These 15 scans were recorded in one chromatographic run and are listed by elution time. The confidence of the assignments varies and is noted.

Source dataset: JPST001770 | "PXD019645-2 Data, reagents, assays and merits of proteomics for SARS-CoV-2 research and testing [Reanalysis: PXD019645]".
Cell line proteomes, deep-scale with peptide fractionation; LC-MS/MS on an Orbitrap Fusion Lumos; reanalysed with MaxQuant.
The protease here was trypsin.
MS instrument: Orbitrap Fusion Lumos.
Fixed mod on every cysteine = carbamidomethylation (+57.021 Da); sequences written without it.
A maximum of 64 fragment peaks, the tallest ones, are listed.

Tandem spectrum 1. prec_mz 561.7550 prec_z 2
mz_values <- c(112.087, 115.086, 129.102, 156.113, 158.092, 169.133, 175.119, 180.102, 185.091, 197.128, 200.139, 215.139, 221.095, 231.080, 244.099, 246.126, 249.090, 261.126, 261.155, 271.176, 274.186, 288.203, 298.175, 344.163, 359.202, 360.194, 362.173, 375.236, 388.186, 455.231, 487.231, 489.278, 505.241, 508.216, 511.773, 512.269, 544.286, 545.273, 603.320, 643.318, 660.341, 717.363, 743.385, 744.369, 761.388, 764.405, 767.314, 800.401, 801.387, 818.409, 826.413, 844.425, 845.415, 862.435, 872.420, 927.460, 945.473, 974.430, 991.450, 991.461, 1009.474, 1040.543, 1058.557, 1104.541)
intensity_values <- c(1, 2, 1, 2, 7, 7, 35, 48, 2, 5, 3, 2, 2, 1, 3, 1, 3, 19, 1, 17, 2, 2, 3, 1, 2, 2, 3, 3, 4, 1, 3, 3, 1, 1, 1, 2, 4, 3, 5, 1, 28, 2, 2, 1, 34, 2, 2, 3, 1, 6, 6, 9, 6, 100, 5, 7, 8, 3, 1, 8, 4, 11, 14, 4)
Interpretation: no peptide assigned
Measured neutral mass: 1121.495 Da

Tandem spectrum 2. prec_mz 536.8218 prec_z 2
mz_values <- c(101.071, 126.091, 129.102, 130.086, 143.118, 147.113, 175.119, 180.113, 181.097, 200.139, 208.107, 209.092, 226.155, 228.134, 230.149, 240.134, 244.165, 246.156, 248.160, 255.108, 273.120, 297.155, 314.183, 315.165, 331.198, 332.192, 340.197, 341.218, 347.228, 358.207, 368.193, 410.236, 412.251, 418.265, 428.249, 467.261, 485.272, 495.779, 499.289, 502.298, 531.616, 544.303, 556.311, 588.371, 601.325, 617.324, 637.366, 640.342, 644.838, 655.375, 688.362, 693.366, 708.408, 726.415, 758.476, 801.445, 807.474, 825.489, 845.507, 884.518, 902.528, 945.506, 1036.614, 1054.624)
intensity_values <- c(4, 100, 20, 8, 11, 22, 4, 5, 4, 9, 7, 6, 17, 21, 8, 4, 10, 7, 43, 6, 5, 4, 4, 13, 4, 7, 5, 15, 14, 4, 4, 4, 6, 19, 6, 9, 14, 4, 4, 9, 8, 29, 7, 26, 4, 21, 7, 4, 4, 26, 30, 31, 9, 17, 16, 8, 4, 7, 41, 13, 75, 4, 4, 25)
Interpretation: unidentified
Measured neutral mass: 1071.629 Da

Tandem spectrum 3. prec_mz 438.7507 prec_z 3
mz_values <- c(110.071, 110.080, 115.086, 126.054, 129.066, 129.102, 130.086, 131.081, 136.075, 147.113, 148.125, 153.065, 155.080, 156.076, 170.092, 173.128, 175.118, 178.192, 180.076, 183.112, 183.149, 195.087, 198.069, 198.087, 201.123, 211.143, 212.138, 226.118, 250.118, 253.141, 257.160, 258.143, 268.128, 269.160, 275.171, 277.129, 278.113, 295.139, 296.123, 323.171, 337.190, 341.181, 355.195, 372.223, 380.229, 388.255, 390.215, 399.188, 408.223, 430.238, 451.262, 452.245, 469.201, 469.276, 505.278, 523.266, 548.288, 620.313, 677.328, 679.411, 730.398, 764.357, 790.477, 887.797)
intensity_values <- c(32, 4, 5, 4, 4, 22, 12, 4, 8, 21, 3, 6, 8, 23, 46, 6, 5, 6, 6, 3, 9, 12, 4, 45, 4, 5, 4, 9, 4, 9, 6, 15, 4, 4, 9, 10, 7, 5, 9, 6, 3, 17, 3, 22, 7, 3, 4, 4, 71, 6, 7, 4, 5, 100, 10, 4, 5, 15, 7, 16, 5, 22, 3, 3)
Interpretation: no reliable match
Measured neutral mass: 1313.230 Da

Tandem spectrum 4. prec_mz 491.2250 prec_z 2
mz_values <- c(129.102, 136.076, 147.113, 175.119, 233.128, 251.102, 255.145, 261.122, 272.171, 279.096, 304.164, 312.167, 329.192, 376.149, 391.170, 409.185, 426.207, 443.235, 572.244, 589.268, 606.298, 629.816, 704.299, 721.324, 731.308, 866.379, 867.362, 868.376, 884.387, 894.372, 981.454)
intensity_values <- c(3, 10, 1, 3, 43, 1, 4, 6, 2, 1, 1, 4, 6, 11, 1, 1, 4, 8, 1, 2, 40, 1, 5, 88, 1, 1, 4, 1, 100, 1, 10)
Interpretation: not identified
Measured neutral mass: 980.435 Da

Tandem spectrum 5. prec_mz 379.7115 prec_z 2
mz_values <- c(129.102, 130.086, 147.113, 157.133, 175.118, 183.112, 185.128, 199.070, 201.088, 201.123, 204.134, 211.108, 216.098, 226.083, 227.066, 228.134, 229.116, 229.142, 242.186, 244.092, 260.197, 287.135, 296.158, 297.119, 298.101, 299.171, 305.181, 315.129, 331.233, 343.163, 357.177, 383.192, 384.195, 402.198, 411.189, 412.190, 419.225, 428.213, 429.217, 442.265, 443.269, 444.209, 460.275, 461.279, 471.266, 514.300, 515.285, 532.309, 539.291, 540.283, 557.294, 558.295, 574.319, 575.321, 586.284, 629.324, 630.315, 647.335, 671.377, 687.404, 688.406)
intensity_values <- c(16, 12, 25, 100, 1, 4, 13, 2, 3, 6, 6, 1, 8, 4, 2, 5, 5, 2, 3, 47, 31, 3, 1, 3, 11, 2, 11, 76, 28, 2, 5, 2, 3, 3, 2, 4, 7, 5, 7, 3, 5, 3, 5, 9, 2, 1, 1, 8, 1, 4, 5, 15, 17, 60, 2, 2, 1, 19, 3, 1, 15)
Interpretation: unidentified
Measured neutral mass: 757.408 Da

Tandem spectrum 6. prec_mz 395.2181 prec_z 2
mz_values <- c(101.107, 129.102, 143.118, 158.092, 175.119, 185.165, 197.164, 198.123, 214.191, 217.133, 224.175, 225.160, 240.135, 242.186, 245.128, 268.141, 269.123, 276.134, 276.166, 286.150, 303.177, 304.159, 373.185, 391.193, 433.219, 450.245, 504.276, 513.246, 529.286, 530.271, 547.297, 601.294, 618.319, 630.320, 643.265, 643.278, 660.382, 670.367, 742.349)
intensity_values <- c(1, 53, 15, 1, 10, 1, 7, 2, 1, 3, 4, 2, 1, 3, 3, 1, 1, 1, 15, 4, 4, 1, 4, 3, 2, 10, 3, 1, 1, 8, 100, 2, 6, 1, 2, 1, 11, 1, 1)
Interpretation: ELMIAGR (prob. 0.45)
Measured neutral mass: 788.422 Da
Matched peaks:
175.119 y1 +R
303.177 y3 +AG
547.297 y5 +MI
660.382 y6 +L
158.092 y1-NH3
286.150 y3-NH3
530.271 y5-NH3

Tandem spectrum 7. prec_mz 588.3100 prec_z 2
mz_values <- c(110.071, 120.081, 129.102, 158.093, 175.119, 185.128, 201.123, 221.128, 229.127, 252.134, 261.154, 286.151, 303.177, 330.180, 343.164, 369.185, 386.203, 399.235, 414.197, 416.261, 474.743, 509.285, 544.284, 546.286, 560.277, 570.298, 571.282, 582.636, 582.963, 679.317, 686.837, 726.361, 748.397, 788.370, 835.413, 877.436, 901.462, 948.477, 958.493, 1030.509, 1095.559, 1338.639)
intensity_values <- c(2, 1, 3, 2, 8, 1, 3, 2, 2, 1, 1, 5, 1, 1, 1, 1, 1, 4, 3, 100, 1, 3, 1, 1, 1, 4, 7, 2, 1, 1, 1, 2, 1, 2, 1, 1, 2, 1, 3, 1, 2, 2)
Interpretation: none found
Measured neutral mass: 1174.605 Da

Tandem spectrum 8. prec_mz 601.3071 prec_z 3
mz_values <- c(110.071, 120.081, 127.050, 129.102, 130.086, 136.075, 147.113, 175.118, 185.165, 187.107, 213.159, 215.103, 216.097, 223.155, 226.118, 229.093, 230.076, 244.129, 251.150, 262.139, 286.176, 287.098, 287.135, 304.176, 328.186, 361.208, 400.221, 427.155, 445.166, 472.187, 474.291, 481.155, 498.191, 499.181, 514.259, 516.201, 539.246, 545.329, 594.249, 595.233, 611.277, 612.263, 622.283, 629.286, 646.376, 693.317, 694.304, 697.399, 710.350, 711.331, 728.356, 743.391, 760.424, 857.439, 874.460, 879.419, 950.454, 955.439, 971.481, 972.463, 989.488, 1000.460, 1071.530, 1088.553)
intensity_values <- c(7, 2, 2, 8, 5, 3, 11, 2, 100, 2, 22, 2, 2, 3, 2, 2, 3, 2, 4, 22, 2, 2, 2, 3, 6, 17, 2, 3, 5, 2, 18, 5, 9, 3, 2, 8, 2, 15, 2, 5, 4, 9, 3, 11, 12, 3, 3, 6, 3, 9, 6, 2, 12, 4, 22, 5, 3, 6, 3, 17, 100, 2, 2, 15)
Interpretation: not identified
Measured neutral mass: 1800.899 Da
Part of the spectrum fits: LVDNNTALVDK, 2+, precursor 601.33. Ions: y1 147.113, b2 213.159, y2 262.139, b3 328.186, y3 361.208, y4 474.291, y5 545.329, y6 646.376, b7 728.356, y7 760.424, y8 874.460, y9 989.488, y10 1088.553

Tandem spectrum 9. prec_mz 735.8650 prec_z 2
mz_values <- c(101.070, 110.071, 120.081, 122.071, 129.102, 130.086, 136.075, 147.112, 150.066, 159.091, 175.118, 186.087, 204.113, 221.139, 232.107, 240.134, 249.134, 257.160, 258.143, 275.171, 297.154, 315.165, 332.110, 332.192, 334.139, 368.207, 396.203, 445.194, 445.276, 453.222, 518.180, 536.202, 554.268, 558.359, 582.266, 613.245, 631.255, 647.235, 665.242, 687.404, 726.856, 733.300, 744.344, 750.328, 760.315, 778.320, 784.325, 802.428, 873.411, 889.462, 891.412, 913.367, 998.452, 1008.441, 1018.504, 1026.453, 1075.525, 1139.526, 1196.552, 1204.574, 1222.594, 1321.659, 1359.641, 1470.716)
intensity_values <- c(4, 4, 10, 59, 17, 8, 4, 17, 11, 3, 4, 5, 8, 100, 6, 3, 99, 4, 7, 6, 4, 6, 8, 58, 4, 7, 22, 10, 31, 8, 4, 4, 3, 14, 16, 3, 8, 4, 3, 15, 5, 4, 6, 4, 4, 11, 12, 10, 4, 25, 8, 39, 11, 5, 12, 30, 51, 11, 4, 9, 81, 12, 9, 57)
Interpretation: no peptide assigned
Measured neutral mass: 1469.715 Da

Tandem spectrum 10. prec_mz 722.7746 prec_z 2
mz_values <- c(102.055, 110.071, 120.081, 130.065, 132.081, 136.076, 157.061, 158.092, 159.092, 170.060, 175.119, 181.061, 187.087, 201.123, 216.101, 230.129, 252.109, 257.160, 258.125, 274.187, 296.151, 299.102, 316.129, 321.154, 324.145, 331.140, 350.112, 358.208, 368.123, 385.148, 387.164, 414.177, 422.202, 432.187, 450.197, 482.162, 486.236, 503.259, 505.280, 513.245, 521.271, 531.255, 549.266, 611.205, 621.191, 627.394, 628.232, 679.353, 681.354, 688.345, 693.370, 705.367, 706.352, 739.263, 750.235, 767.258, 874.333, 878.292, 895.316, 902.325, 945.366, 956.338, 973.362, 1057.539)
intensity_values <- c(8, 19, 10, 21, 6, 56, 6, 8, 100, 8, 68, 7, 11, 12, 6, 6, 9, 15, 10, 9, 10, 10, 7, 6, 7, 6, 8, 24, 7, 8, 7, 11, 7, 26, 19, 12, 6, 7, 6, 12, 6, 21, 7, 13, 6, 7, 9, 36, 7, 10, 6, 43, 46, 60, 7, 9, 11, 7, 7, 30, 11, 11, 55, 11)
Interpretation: unknown
Measured neutral mass: 1443.535 Da

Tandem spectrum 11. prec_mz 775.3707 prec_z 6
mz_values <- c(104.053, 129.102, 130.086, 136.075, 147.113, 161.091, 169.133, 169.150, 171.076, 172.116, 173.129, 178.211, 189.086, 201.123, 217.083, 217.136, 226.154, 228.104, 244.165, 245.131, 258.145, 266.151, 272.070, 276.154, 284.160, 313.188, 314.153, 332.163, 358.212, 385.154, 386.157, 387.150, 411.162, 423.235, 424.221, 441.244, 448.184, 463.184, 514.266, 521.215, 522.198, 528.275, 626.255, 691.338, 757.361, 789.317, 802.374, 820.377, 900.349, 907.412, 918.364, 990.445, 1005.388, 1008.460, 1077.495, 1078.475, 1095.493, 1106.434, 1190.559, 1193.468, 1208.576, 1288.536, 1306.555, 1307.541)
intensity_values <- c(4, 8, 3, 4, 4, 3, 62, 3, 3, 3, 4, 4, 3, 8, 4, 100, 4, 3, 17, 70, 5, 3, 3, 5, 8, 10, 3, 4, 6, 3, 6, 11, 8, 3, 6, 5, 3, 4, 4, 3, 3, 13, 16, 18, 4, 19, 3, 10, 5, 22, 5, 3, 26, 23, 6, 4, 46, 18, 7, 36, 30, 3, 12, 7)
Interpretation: unassigned
Measured neutral mass: 4646.181 Da

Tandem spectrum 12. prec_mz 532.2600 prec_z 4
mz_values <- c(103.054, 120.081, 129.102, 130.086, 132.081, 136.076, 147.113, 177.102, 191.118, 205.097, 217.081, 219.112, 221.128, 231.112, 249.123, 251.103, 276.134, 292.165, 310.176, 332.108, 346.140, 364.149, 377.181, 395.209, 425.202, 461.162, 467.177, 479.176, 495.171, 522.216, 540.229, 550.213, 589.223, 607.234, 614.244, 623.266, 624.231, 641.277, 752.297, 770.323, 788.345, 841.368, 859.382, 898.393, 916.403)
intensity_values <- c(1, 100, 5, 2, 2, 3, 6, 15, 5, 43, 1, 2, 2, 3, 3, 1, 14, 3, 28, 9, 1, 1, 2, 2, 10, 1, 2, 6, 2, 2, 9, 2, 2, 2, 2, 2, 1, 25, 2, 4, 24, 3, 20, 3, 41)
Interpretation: none found
Measured neutral mass: 2125.011 Da

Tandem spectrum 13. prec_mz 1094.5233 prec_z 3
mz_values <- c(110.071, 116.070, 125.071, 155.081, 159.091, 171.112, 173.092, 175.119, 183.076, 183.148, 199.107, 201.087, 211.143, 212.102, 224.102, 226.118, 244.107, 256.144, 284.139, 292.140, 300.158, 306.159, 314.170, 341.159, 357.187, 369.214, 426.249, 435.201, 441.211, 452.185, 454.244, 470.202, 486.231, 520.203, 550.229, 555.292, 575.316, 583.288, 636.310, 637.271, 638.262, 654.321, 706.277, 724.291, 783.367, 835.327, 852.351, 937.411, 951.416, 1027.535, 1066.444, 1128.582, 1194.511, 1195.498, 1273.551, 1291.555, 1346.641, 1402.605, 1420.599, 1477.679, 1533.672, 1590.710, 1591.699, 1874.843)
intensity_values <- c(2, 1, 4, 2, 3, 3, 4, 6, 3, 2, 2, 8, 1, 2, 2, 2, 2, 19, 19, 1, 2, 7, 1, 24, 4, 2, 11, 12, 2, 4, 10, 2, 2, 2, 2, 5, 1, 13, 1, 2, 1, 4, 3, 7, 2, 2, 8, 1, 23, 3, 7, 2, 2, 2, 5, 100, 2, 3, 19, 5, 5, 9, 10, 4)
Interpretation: unassigned
Measured neutral mass: 3280.548 Da

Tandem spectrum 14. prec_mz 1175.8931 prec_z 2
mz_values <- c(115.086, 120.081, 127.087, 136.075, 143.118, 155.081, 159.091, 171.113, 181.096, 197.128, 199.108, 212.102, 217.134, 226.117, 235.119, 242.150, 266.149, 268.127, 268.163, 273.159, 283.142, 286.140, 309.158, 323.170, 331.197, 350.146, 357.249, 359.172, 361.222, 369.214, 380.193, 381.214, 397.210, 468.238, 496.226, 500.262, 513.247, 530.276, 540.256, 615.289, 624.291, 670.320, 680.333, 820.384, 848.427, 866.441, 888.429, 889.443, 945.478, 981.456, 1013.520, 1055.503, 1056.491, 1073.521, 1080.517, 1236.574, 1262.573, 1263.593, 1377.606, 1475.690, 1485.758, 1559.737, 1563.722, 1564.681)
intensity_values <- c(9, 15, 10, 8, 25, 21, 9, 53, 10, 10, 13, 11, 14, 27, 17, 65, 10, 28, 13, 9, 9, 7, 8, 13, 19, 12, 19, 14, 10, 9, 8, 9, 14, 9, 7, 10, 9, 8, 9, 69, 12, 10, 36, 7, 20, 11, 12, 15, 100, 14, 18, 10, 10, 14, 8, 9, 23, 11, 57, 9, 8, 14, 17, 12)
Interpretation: no confident match
Measured neutral mass: 2349.772 Da

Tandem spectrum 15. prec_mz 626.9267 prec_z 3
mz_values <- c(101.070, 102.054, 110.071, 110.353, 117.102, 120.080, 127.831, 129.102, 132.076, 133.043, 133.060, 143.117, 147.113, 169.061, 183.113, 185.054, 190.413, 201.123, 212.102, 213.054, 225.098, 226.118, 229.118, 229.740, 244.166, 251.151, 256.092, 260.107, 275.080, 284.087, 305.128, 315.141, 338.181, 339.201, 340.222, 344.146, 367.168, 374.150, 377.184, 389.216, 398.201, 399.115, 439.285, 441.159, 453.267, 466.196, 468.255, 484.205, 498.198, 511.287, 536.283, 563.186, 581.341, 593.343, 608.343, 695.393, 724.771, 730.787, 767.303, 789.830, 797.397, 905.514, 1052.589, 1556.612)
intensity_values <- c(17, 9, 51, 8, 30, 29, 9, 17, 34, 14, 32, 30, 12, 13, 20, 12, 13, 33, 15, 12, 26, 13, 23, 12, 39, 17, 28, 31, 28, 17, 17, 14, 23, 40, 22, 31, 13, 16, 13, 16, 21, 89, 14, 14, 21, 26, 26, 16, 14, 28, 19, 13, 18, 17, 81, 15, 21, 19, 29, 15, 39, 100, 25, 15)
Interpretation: unassigned
Measured neutral mass: 1877.758 Da